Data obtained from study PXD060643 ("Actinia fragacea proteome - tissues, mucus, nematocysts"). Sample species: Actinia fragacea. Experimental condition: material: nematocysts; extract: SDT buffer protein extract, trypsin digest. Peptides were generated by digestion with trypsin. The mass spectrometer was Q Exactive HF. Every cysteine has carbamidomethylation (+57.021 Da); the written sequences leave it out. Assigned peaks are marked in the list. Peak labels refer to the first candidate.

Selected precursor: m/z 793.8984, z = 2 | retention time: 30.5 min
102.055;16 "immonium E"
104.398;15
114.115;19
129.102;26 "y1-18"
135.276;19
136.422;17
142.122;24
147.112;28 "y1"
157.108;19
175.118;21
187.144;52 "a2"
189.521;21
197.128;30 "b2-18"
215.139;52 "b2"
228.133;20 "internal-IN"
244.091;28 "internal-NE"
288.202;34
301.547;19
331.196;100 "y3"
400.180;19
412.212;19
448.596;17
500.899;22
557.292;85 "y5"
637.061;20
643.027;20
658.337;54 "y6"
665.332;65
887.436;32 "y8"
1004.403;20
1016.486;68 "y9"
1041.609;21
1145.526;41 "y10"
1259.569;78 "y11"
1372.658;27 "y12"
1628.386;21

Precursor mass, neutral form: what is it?
1585.782 Da, the result of (m/z minus 1.00728) times 2.

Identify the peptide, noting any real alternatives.
#1 ITINEETQTPEPSK (99%)

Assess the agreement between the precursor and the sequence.
m/z calculated: 793.8990. Resulting error: -0.8 ppm.

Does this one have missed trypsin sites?
None were missed.

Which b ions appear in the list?
b2.

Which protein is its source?
Ribosomal RNA-processing protein 43 (LOC116288307, A0A6P8HE68, Actinia tenebrosa), residues 167 to 180.